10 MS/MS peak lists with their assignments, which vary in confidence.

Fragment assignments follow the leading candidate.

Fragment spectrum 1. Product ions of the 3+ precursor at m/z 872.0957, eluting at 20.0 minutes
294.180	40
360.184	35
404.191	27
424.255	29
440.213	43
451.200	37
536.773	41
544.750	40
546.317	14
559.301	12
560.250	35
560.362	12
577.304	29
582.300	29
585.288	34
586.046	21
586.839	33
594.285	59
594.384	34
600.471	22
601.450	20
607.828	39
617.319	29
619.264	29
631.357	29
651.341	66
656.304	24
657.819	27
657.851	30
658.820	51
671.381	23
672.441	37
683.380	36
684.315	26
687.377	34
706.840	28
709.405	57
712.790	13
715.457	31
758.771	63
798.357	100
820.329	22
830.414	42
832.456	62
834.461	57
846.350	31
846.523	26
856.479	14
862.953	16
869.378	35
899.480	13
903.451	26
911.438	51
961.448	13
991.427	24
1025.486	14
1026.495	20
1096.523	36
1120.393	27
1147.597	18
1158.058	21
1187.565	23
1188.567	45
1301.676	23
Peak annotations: 684.315 = y6, 798.357 = y7 +N, 911.438 = y8 +I, 1025.486 = y9 +N, 1096.523 = y10 +A, 657.819 = y12 2+ +FA, 1158.058 = y23 2+, 656.304 = b8, 1187.565 = b13
Assignment: LADGGGNAFDVAVIFAANINYDTGTK
Assignment confidence: strong, 90%
Other contenders: none
Formula: C116H176N30O39
Explained intensity: 16%
Observed mass: 2613.265 Da
Termini: one end was not made by the enzyme

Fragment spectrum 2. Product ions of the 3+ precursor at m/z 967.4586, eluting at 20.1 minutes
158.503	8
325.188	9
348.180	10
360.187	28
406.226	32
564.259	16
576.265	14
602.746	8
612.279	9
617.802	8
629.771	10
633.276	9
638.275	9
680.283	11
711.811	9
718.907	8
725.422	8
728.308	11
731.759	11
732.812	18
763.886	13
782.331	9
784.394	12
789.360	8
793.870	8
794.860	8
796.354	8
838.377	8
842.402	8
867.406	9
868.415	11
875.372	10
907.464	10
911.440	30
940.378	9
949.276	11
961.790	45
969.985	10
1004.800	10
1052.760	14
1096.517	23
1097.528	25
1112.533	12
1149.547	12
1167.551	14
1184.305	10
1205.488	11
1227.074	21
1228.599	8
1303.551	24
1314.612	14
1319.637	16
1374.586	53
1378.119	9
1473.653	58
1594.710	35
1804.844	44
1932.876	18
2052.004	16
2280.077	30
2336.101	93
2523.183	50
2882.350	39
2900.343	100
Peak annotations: 406.226 = y4, 911.440 = y8, 1096.517 = y10 +AN, 1167.551 = y11 +A, 1314.612 = y12 +F, 763.886 = y14 2+ +VI, 2052.004 = y19, 2280.077 = y22 +GGN, 2523.183 = y25 +ADG, 564.259 = b5, 1303.551 = b13, 1374.586 = b14 +A, 1473.653 = b15 +V, 1804.844 = b18 +IFA, 1149.547 = y11-H2O, 360.187 = b3-H2O, 961.790 = precursor-NH3 3+, 2900.343 = precursor, 1097.528 = y10 isotope
Assignment: YTLADGGGNAFDVAVIFAANINYDTGTK with a sodium ion in place of a proton (+21.982 Da) (unlocalised)
Assignment confidence: weak, 40%
Other contenders: none
Observed mass: 2899.354 Da

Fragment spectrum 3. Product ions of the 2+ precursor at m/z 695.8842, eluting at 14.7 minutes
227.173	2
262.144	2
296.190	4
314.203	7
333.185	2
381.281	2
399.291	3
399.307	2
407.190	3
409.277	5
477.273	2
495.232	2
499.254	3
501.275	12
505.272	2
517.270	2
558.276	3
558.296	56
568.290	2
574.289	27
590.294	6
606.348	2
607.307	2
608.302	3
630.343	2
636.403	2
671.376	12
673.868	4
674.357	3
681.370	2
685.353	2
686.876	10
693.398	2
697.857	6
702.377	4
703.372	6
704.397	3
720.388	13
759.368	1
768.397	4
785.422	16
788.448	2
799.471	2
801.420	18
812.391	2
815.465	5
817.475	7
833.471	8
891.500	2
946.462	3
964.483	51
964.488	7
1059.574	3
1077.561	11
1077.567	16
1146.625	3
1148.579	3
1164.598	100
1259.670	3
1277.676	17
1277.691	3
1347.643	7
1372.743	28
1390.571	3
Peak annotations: no ion series assigned
Assignment: no reliable match
Observed mass: 1389.754 Da

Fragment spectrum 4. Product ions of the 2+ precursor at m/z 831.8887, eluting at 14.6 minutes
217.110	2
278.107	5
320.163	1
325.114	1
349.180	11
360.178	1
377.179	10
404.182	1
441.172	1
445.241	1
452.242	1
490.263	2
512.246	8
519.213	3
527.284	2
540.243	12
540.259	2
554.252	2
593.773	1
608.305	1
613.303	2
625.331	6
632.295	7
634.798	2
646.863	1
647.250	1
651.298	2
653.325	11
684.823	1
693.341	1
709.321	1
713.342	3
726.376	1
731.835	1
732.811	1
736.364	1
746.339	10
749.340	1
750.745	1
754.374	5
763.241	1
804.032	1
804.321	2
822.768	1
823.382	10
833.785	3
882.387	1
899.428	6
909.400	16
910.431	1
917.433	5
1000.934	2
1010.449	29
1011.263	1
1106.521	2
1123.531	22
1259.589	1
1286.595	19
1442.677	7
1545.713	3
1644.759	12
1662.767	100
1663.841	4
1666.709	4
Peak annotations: 519.213 = y5, 632.295 = y6 +L, 746.339 = y7 +N, 909.400 = y8 +Y, 1010.449 = y9 +T, 1123.531 = y10 +L, 1286.595 = y11 +Y, 1442.677 = y13 +GV, 377.179 = b4, 540.243 = b5 +Y, 653.325 = b6 +L, 754.374 = b7 +T, 917.433 = b8 +Y, 1259.589 = b11 +NLD, 634.798 = y11-H2O 2+, 684.823 = y12-NH3 2+, 736.364 = b7-H2O, 899.428 = b8-H2O, 512.246 = a5, 625.331 = a6, 726.376 = a7, 1662.767 = precursor
Assignment: GYGVYLTYNLDGGDR
Assignment confidence: very strong, 99%
Other contenders: none
Formula: C74H107N19O25
Explained intensity: 73%
Observed mass: 1661.763 Da
Termini: one end was not made by the enzyme

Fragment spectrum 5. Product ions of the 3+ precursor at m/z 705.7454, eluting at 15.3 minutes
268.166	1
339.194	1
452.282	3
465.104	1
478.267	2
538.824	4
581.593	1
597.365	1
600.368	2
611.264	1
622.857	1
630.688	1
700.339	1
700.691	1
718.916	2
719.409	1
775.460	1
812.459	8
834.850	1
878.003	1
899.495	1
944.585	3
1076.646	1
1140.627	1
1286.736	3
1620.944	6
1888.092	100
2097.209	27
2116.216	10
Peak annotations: 812.459 = y8, 899.495 = y9 +S, 1140.627 = y11 +QL, 718.916 = y14 2+ +PKA, 775.460 = y15 2+ +L, 1620.944 = y16 +A, 1888.092 = y19 +PGI, 478.267 = b5-NH3, 600.368 = b12-NH3 2+, 1286.736 = b13-NH3, 268.166 = internal PGI
Assignment: QVPGIALPKAQLSPAAVEIGR
Assignment confidence: strong, 90%
Other contenders: none
Formula: C95H163N27O27
Explained intensity: 68%
Observed mass: 2114.214 Da
Termini: one end was not made by the enzyme

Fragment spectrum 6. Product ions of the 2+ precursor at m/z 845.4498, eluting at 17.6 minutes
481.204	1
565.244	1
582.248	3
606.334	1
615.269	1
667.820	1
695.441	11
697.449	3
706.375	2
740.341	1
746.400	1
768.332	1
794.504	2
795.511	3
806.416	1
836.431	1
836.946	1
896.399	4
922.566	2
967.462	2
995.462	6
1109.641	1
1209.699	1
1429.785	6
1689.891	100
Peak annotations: 695.441 = y7, 794.504 = y8 +V, 922.566 = y9 +Q, 1209.699 = y11 +TW, 1429.785 = y13 +YG, 481.204 = b4, 582.248 = b5 +T, 768.332 = b6 +W, 896.399 = b7 +Q, 995.462 = b8 +V, 706.375 = y13-H2O 2+, 740.341 = a6, 967.462 = a8, 836.431 = precursor-H2O 2+, 836.946 = precursor-NH3 2+, 1689.891 = precursor
Assignment: PYYGTWQVPGIALPK
Assignment confidence: strong, 90%
Other contenders: none
Formula: C83H120N18O20
Explained intensity: 92%
Observed mass: 1688.885 Da
Termini: one end was not made by the enzyme

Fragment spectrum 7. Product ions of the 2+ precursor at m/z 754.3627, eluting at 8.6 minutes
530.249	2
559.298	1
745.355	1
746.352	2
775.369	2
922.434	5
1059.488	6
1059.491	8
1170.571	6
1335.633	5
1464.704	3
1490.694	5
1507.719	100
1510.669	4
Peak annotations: no ion series assigned
Assignment: none found
Observed mass: 1506.711 Da

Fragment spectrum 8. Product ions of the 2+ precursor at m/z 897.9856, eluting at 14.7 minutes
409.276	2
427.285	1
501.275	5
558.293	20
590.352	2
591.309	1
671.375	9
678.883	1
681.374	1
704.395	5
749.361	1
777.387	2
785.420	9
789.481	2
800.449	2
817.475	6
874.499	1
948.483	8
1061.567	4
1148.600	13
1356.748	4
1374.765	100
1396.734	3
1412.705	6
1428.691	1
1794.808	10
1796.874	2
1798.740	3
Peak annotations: 427.285 = b4, 590.352 = b5 +Y, 704.395 = b6 +N, 817.475 = b7 +I, 874.499 = b8 +G, 1356.748 = b13, 678.883 = b13 2+, 409.276 = b4-H2O, 800.449 = b7-NH3, 789.481 = a7
Assignment: IISLYNIGPAASRLSYG
Assignment confidence: strong, 90%
Other contenders: none
Formula: C82H131N21O24
Explained intensity: 12%
Observed mass: 1793.957 Da
Termini: one end was not made by the enzyme

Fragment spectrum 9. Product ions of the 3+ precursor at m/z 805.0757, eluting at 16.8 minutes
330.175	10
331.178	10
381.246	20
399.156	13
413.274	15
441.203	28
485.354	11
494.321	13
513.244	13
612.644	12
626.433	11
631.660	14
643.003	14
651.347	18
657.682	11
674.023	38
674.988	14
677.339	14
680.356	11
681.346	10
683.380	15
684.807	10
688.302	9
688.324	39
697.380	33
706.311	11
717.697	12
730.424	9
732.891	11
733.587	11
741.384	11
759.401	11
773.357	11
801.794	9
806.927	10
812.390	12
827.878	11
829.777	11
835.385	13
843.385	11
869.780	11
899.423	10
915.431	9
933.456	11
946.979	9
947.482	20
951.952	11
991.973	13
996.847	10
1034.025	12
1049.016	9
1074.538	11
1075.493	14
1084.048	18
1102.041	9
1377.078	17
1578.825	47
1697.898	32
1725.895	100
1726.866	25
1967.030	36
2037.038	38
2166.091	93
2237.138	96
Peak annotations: 688.324 = y7, 835.385 = y8 +F, 413.274 = b4, 697.380 = b14 2+, 732.891 = b15 2+ +A, 1578.825 = b16 +N, 1725.895 = b17 +F, 2166.091 = b21, 2237.138 = b22 +A, 991.973 = y20-H2O 2+, 494.321 = b5-H2O, 946.979 = b19-NH3 2+, 1074.538 = b21-H2O 2+, 1697.898 = a17, 441.203 = internal PSQQ, 947.482 = b19-NH3 2+ isotope
Assignment: VLLSVLGNHQGAGFANFPSQQAAS
Assignment confidence: strong, 90%
Other contenders: none
Formula: C107H165N31O33
Explained intensity: 47%
Observed mass: 2412.205 Da
Termini: one end was not made by the enzyme

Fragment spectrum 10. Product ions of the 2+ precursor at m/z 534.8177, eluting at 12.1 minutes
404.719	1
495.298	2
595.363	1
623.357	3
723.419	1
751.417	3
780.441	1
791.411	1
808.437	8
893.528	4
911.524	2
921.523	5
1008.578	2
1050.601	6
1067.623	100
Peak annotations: 911.524 = y10, 495.298 = b5, 623.357 = b7 +GA, 921.523 = b10 +GLQ, 595.363 = a7, 893.528 = a10
Assignment: RPAAVGAGLQK picked at isotope +1
Assignment confidence: strong, 85%
Other contenders: none
Formula: C46H82N16O13
Explained intensity: 12%
Observed mass: 1067.621 Da (M+1 peak)

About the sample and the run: Protein cleavage by trypsin. Acquisition: CID on timsTOF Pro.